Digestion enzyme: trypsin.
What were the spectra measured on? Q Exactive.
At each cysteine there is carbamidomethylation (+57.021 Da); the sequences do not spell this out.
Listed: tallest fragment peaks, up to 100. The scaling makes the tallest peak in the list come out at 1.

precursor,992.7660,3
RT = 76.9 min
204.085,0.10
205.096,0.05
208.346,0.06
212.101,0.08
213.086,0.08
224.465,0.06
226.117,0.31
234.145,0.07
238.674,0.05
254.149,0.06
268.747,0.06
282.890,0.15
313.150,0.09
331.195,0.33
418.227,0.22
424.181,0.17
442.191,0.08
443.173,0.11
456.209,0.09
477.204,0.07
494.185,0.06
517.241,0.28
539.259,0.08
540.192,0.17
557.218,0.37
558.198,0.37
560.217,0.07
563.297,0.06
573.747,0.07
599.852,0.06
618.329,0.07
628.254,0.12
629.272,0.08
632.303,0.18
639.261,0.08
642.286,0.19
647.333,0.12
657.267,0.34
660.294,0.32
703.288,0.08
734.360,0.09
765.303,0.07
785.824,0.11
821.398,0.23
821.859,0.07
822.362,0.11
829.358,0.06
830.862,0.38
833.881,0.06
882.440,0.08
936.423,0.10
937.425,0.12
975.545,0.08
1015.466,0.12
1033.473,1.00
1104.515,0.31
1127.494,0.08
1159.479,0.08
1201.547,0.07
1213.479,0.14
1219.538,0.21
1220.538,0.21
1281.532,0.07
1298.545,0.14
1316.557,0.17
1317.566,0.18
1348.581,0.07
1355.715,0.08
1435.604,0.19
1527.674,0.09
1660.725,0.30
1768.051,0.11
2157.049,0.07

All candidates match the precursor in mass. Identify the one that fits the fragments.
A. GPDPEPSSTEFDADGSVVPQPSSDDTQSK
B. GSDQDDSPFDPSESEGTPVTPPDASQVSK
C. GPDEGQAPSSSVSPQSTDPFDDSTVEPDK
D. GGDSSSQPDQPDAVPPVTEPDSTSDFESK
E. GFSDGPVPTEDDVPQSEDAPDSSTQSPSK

Candidate E, GFSDGPVPTEDDVPQSEDAPDSSTQSPSK.

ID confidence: almost certain, 99%
Peak annotations: 1033.473 y10, 830.862 y16++, 557.218 internal-PQSED, 558.198 internal-PTEDD, 657.267 internal-PTEDDV, 331.195 y3, 660.294 b7, 1104.515 y11, 226.117 internal-PQ, 1660.725 y16, 517.241 y10++, 821.398 y8, 418.227 y4, 1220.538 y12 13C, 1219.538 y12, 1435.604 y14, 642.286 b7-H2O, 1317.566 b13 13C, 632.303 a7, 1316.557 b13, 1298.545 b13-H2O, 628.254 internal-PQSEDA, 1015.466 y10-H2O, 937.425 y9 13C, 647.333 y6, 822.362 y16-H2O++ 13C, 443.173 internal-PTED, 936.423 y9, 313.150 internal-PQS, 734.360 y7, 442.191 internal-PQSE, 213.086 internal-PD, 821.859 y16-H2O++, 1348.581 y13, 234.145 y2, 254.149 internal-GPV, 205.096 b2